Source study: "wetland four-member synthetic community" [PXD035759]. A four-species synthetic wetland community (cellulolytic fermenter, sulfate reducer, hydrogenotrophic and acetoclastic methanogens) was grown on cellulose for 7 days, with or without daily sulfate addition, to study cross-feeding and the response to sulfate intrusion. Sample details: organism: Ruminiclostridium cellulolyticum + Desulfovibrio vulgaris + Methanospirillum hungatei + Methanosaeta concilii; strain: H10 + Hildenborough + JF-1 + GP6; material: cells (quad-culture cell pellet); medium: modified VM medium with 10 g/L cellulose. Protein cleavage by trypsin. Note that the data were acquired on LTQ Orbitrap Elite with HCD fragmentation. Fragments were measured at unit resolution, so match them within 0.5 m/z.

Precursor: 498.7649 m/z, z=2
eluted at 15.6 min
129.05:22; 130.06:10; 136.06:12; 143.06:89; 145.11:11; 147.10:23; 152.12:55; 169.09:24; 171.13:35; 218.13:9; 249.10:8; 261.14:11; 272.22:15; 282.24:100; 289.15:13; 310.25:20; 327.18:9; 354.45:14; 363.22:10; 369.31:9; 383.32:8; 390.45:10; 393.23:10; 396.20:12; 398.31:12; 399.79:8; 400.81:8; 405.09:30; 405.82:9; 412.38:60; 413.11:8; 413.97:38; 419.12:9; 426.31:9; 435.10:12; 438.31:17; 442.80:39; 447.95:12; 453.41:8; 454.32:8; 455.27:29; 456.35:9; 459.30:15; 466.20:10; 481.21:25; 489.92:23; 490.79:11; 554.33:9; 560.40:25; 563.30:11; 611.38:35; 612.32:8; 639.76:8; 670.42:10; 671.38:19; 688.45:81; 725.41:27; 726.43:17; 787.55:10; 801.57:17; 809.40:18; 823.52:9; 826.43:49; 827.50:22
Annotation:
y1	147.10
y2	261.14
y3	398.31
y4	455.27
y5	554.33
y6	611.38
y7	725.41
y7++	363.22
y8	826.43
y8++	413.97
b2	171.13
b3	272.22
y8-NH3	809.40
a2	143.06
parent-H2O++	489.92
y4 isotope	456.35
y6 isotope	612.32
y8 isotope	827.50
Peptide candidates:
1) GITNGVGHNK 99%
Formula: C41H69N15O14
Calculated monoisotopic mass: 995.5148 Da
Source protein: cellulase (Ccel_0428, B8I5Z4)
Location: 829-838
Organism: Ruminiclostridium cellulolyticum
Neutral mass: 995.515 Da